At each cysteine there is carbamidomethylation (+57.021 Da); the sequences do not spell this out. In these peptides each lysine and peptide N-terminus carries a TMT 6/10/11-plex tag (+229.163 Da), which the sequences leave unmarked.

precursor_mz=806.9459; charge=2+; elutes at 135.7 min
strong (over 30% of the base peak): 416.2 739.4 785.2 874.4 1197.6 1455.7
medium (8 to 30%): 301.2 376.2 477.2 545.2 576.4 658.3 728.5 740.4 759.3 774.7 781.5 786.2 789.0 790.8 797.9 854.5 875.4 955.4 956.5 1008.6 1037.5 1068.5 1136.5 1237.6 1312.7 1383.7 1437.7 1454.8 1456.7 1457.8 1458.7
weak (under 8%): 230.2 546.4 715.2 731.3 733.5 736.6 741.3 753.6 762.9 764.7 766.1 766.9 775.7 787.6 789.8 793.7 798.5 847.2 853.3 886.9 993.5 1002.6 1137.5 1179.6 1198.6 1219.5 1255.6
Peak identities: 376.2 -> y1 +K | 477.2 -> y2 +T | 576.4 -> y3 +V | 739.4 -> y4 +Y | 854.5 -> y5 +D | 955.4 -> y6 +T | 1068.5 -> y7 +L | 1197.6 -> y8 +E | 1312.7 -> y9 +D | 301.2 -> b1 +A | 416.2 -> b2 +D | 545.2 -> b3 +E | 658.3 -> b4 +L | 759.3 -> b5 +T | 874.4 -> b6 +D | 1037.5 -> b7 +Y | 1136.5 -> b8 +V | 1237.6 -> b9 +T | 1179.6 -> y8-H2O | 1219.5 -> b9-H2O | 731.3 -> a5 | 797.9 -> parent-H2O^2+ | 546.4 -> b3 iso1 | 740.4 -> y4 iso1 | 875.4 -> b6 iso1 | 956.5 -> y6 iso1 | 1137.5 -> b8 iso1 | 1198.6 -> y8 iso1
Best candidate: ADELTDYVTK - secure
PTMs: only the fixed ones
Share of listed intensity explained: 62%
From protein: Rod cGMP-specific 3',5'-cyclic phosphodiesterase subunit beta (Pde6b, P23440)
Residues whose order the peaks leave open: none

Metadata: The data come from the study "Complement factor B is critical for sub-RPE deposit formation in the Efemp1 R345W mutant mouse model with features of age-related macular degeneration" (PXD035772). Source species: Mus musculus. Cleaved with trypsin. Instrument: Orbitrap Fusion Lumos; fragmentation: CID. Fragments were measured at unit resolution, so match them within 0.5 m/z.